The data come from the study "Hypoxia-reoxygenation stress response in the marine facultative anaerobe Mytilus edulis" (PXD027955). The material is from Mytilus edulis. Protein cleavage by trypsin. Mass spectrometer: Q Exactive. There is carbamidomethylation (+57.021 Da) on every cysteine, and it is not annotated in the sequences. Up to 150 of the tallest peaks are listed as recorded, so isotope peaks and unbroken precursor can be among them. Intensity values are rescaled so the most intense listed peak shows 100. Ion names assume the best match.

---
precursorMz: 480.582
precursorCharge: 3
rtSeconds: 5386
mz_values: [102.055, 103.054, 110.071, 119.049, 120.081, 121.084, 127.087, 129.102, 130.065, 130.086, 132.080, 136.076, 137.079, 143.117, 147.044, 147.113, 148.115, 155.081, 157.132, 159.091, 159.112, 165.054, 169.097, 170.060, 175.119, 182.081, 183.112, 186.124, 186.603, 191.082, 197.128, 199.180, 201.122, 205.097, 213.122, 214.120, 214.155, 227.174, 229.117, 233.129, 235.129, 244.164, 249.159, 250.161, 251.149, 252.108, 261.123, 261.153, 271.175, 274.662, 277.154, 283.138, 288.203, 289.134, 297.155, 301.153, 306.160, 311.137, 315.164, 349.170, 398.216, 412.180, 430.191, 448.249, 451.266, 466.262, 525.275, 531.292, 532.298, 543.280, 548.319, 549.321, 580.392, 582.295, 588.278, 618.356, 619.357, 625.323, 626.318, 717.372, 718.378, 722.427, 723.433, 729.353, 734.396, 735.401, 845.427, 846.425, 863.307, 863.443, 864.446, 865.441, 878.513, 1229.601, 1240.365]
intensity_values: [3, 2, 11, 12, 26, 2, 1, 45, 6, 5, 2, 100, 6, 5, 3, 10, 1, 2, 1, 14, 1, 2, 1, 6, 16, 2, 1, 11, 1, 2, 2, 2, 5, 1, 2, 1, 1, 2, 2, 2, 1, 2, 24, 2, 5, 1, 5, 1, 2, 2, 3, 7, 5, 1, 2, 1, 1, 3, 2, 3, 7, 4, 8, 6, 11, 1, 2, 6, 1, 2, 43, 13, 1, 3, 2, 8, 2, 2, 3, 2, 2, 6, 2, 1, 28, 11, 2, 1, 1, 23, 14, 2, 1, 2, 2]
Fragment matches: 175.119: y1 | 288.203: y2 | 451.266: y3 | 548.319: y4 | 274.662: y4^2 | 734.396: y5 | 863.443: y6 | 582.295: y9^2 | 277.154: b2 | 271.175: y2-17 | 531.292: y4-17 | 717.372: y5-17 | 845.427: y6-18 | 249.159: a2 | 186.124: int GK | 201.122: int LD-28 | 229.117: int LD | 233.129: int PY-28 | 261.123: int PY | 297.155: int GKE-18 | 301.153: int DGK | 315.164: int GKE | 430.191: int DGKE | 102.055: imm(E) | 136.076: imm(Y) | 159.091: imm(W) | 137.079: imm(Y) iso1 | 250.161: a2 iso1 | 532.298: y4-17 iso1 | 549.321: y4 iso1 | 735.401: y5 iso1 | 846.425: y6-18 iso1 | 864.446: y6 iso1
Rank 1: YLDGKEWPYLR (0.99)
Bond coverage: 7 of 10
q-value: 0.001
Protein: Histone deacetylase 5,Histone deacetylase 4,Histone deacetylase 6,Histone deacetylase 7,Histone deacetylase clr3,Polyamine deacetylase HDAC10 (MEDL_14789, A0A8S3R542)
Protein positions: 206-216
Order taken from the database: Y1-L2, D3-K5